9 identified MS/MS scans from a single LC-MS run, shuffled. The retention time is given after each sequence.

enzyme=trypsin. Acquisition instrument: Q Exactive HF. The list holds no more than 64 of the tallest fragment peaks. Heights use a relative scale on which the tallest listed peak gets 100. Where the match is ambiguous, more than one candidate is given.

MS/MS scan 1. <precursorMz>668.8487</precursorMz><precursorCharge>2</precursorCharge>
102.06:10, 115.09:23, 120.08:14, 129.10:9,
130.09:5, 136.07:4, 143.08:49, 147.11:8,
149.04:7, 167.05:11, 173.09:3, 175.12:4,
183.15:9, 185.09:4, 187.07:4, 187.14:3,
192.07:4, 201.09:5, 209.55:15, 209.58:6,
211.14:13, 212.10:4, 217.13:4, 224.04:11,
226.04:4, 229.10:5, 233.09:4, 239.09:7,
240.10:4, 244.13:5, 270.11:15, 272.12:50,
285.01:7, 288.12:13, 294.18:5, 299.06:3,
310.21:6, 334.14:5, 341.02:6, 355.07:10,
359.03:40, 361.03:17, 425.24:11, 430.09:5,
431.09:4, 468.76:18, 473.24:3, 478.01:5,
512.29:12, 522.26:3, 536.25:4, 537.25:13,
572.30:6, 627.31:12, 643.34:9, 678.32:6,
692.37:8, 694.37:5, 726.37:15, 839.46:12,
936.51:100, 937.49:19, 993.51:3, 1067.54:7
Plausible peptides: {"ADTLPFGLEAFR": "99%"}
Assigned peaks:
| m/z | ion |
|---|---|
| 936.51 | y8+ |
| 468.76 | y8++ |
| 270.11 | b3-H2O+ |
| 120.08 | imm(F) |
| 288.12 | b3+ |
| 839.46 | y7+ |
| 627.31 | b6-H2O+ |
| 102.06 | imm(E) |
| 692.37 | y6+ |
| 187.07 | b2+ |
| 175.12 | y1+ |
| 522.26 | y4+ |
Eluted at 54.5 min

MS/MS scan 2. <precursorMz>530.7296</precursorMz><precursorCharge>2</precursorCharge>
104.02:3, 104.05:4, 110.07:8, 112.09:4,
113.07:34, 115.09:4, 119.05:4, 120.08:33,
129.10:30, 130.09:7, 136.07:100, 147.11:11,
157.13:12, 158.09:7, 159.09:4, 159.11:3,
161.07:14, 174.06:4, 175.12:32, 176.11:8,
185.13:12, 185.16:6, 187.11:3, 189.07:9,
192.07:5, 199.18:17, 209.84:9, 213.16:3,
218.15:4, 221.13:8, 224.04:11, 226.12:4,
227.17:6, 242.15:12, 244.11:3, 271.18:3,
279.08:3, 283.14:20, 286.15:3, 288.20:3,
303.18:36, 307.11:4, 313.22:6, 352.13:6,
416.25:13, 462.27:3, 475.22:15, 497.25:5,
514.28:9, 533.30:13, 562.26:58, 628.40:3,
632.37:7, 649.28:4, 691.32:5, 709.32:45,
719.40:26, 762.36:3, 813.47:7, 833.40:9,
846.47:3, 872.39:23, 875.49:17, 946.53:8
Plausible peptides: {"GMYFSGDGAR": "99%"}
Assigned peaks:
| m/z | ion |
|---|---|
| 136.07 | imm(Y) |
| 562.26 | y6+ |
| 709.32 | y7+ |
| 303.18 | y3+ |
| 120.08 | imm(F) |
| 175.12 | y1+ |
| 872.39 | y8+ |
| 475.22 | y5+ |
| 161.07 | a2+ |
| 189.07 | b2+ |
| 158.09 | y1-NH3+ |
| 352.13 | b3+ |
| 691.32 | y7-H2O+ |
| 112.09 | imm(R-NH3) |
| 104.05 | imm(M) |
| 286.15 | y3-NH3+ |
Eluted at 29.4 min

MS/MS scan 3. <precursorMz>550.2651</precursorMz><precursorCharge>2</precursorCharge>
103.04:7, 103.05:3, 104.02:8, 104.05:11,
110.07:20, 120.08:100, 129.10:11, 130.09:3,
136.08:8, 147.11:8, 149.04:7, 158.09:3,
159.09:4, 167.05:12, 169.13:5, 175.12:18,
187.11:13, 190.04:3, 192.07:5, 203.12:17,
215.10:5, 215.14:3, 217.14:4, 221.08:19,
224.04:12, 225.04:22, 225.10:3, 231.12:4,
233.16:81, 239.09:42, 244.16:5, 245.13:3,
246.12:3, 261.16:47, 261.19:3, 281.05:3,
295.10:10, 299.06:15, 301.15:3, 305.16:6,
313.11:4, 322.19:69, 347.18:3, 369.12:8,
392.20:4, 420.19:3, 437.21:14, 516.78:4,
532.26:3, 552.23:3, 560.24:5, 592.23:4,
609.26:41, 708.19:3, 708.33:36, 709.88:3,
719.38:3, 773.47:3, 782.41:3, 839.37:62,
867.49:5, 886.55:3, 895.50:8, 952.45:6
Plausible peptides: {"FLMVGDDFR": "99%"}
Assigned peaks:
| m/z | ion |
|---|---|
| 120.08 | imm(F) |
| 233.16 | a2+ |
| 322.19 | y2+ |
| 839.37 | y7+ |
| 261.16 | b2+ |
| 609.26 | y5+ |
| 708.33 | y6+ |
| 175.12 | y1+ |
| 203.12 | internal MV-CO |
| 437.21 | y3+ |
| 104.05 | imm(M) |
| 952.45 | y8+ |
| 305.16 | y2-NH3+ |
| 217.14 | internal LM-CO |
| 592.23 | y5-NH3+ |
| 392.20 | b3+ |
| 231.12 | internal MV |
| 245.13 | internal LM |
| 158.09 | y1-NH3+ |
| 552.23 | y4+ |
| 420.19 | y7++ |
Eluted at 45.8 min

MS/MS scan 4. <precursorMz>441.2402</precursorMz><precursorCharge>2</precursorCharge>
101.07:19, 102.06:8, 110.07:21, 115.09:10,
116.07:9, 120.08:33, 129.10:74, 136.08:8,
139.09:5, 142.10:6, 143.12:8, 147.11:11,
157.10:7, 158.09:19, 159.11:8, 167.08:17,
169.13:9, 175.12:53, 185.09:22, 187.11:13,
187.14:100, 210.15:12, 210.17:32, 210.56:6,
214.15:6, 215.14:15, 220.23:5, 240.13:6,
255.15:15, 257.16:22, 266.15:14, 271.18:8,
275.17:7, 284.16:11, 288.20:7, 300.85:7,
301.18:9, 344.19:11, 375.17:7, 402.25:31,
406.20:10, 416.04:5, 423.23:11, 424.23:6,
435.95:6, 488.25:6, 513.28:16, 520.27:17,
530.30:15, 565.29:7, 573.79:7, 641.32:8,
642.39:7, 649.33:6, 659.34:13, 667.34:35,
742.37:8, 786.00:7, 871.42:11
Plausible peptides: {"TLFSGTQK": "90%"}
Assigned peaks:
| m/z | ion |
|---|---|
| 187.14 | a2+ |
| 129.10 | y1-H2O+ |
| 667.34 | y6+ |
| 120.08 | imm(F) |
| 257.16 | y2-H2O+ |
| 101.07 | imm(Q) |
| 520.27 | y5+ |
| 215.14 | b2+ |
| 147.11 | y1+ |
| 344.19 | b3-H2O+ |
| 275.17 | y2+ |
| 649.33 | y6-H2O+ |
| 488.25 | b5-H2O+ |
Eluted at 25.4 min

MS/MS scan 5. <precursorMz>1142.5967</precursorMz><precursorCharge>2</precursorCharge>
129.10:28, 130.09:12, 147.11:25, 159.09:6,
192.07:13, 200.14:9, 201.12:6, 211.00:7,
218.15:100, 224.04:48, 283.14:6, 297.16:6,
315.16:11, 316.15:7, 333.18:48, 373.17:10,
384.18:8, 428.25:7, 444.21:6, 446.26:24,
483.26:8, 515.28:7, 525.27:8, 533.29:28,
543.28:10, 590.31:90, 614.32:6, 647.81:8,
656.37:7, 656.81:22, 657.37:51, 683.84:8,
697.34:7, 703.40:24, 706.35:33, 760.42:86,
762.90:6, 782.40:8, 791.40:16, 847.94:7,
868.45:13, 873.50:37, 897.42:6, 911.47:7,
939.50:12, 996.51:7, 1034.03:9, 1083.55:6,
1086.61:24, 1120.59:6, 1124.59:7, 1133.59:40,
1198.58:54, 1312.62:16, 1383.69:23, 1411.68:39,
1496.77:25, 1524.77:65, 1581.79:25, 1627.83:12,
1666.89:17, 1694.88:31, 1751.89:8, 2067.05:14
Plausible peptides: {"AGTATVRPNAGSDNVLGLGSLDAK": "99%"}
Assigned peaks:
| m/z | ion |
|---|---|
| 218.15 | y2+ |
| 590.31 | y6+ |
| 760.42 | y8+ |
| 1524.77 | b16+ |
| 1198.58 | b13+ |
| 657.37 | b7+ |
| 333.18 | y3+ |
| 1133.59 | precursor-H2O++ |
| 1411.68 | b15+ |
| 873.50 | y9+ |
| 706.35 | b15++ |
| 1694.88 | b18+ |
| 533.29 | y5+ |
| 129.10 | y1-H2O+ |
| 147.11 | y1+ |
| 1496.77 | a16+ |
| 1581.79 | b17+ |
| 703.40 | y7+ |
| 1086.61 | y11+ |
| 446.26 | y4+ |
| 1383.69 | a15+ |
| 656.81 | b14++ |
| 1666.89 | a18+ |
| 1312.62 | b14+ |
| 791.40 | b17++ |
| 2067.05 | b22+ |
| 868.45 | b9+ |
| 130.09 | y1-NH3+ |
| 1627.83 | y17+ |
| 939.50 | b10+ |
| 315.16 | y3-H2O+ |
| 373.17 | internal GSLD |
| 1034.03 | b22++ |
| 200.14 | y2-H2O+ |
| 782.40 | b17-H2O++ |
| 1751.89 | b19+ |
| 483.26 | b6-H2O+ |
| 384.18 | b5-H2O+ |
| 647.81 | b14-H2O++ |
| 697.34 | b15-H2O++ |
| 847.94 | b18++ |
| 428.25 | y4-H2O+ |
| 515.28 | y5-H2O+ |
| 316.15 | y3-NH3+ |
| 996.51 | b11+ |
| 762.90 | b16++ |
| 201.12 | y2-NH3+ |
| 1083.55 | b12+ |
| 283.14 | b4-H2O+ |
Eluted at 38.0 min

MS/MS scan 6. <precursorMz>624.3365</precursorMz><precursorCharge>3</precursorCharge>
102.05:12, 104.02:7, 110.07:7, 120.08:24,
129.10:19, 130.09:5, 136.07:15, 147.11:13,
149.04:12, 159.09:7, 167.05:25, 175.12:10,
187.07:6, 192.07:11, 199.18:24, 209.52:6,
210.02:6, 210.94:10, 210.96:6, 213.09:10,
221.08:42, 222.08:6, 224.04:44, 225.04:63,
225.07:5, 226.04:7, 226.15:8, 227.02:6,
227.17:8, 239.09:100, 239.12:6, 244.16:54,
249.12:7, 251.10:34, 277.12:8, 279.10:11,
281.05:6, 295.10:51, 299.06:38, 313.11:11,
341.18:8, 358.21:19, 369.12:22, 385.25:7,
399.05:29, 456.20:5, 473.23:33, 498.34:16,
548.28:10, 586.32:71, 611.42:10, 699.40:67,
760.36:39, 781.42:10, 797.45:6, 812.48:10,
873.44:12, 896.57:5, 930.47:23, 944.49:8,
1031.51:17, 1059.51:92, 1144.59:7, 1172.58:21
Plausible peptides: {"DYLRPDIGEILIDNPK": "99%"}
Assigned peaks:
| m/z | ion |
|---|---|
| 1059.51 | b9+ |
| 586.32 | y5+ |
| 699.40 | y6+ |
| 244.16 | y2+ |
| 760.36 | b6+ |
| 251.10 | a2+ |
| 473.23 | y4+ |
| 199.18 | internal IL-CO |
| 930.47 | b8+ |
| 1172.58 | b10+ |
| 129.10 | y1-H2O+ |
| 358.21 | y3+ |
| 1031.51 | a9+ |
| 136.07 | imm(Y) |
| 147.11 | y1+ |
| 873.44 | b7+ |
| 102.05 | imm(E) |
| 279.10 | b2+ |
| 812.48 | y7+ |
| 548.28 | b4+ |
| 213.09 | internal PD |
| 226.15 | y2-H2O+ |
| 227.17 | internal IL |
| 341.18 | y3-NH3+ |
| 187.07 | internal GE |
| 456.20 | y4-NH3+ |
| 130.09 | y1-NH3+ |
Eluted at 48.6 min

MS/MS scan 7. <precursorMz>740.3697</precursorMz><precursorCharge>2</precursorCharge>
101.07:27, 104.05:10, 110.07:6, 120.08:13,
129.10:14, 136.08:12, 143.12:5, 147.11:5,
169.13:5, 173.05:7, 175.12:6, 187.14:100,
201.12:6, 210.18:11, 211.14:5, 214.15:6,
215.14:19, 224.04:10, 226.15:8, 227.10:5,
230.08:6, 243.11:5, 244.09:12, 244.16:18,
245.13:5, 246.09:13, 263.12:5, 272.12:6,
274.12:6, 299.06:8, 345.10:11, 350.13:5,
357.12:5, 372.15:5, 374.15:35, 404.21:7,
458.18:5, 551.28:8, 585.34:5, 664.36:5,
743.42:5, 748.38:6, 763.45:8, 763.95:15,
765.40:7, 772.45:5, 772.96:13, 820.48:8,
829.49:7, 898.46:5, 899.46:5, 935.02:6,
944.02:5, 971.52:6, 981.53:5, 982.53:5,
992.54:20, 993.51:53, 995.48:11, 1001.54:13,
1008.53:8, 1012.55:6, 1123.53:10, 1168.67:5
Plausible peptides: {"MNQIPMTLFGAEK": "99%"}
Assigned peaks:
| m/z | ion |
|---|---|
| 993.51 | y9+ |
| 374.15 | b3+ |
| 101.07 | imm(Q) |
| 129.10 | y1-H2O+ |
| 246.09 | b2+ |
| 120.08 | imm(F) |
| 104.05 | imm(M) |
| 551.28 | y5+ |
| 404.21 | y4+ |
| 765.40 | y7+ |
| 748.38 | y7-NH3+ |
| 147.11 | y1+ |
| 357.12 | b3-NH3+ |
| 664.36 | y6+ |
Eluted at 48.5 min

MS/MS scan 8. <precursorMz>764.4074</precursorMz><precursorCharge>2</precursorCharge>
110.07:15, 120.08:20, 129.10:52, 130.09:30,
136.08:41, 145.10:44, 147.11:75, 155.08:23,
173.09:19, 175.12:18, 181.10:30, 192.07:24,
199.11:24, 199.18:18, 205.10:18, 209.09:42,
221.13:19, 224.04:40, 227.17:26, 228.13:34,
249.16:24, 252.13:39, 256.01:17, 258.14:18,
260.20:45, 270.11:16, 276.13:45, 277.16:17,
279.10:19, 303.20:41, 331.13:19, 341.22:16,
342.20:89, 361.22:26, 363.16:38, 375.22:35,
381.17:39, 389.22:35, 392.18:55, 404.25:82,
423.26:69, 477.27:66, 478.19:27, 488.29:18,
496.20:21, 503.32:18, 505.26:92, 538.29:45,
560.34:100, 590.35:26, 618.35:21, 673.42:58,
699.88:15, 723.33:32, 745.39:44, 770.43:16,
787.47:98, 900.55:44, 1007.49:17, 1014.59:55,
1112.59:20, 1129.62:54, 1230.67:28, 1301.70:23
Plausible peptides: {"EPATDNLNLGVTGVK": "99%"}
Assigned peaks:
| m/z | ion |
|---|---|
| 560.34 | y6+ |
| 787.47 | y8+ |
| 404.25 | y4+ |
| 147.11 | y1+ |
| 673.42 | y7+ |
| 1014.59 | y10+ |
| 1129.62 | y11+ |
| 129.10 | y1-H2O+ |
| 900.55 | y9+ |
| 209.09 | b2-H2O+ |
| 303.20 | y3+ |
| 381.17 | b4-H2O+ |
| 723.33 | b7-H2O+ |
| 130.09 | y1-NH3+ |
| 1230.67 | y12+ |
| 199.11 | a2+ |
| 1301.70 | y13+ |
| 496.20 | b5-H2O+ |
| 1112.59 | y11-NH3+ |
| 331.13 | internal TDN |
| 503.32 | y5+ |
| 258.14 | internal GVT |
| 341.22 | internal LNL |
| 770.43 | y8-NH3+ |
| 699.88 | y14++ |
Eluted at 36.7 min

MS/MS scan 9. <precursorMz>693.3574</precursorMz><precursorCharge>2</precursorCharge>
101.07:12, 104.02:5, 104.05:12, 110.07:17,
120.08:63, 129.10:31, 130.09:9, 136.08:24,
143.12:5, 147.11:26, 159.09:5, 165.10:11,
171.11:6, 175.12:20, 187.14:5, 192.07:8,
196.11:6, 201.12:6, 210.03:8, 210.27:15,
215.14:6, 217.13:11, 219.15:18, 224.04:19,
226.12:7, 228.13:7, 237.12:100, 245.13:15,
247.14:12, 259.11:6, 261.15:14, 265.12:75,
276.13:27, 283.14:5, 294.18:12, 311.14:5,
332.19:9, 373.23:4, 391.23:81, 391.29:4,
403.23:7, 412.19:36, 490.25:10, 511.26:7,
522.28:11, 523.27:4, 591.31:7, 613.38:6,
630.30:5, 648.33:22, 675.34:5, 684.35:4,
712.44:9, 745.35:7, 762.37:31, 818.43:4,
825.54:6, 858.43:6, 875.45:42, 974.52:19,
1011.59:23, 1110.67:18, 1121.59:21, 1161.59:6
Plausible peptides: {"TYFVLNGTSAANK": "99%"}
Assigned peaks:
| m/z | ion |
|---|---|
| 237.12 | a2+ |
| 265.12 | b2+ |
| 120.08 | imm(F) |
| 875.45 | y9+ |
| 412.19 | b3+ |
| 129.10 | y1-H2O+ |
| 762.37 | y8+ |
| 147.11 | y1+ |
| 136.08 | imm(Y) |
| 648.33 | y7+ |
| 1121.59 | y11+ |
| 974.52 | y10+ |
| 219.15 | internal FV-CO |
| 261.15 | y2+ |
| 247.14 | internal FV |
| 490.25 | y5+ |
| 130.09 | y1-NH3+ |
| 332.19 | y3+ |
| 403.23 | y4+ |
| 511.26 | b4+ |
| 591.31 | y6+ |
| 745.35 | y8-NH3+ |
| 228.13 | internal LN |
| 858.43 | y9-NH3+ |
| 311.14 | internal YF |
| 283.14 | internal YF-CO |
| 684.35 | precursor-H2O++ |
Eluted at 36.0 min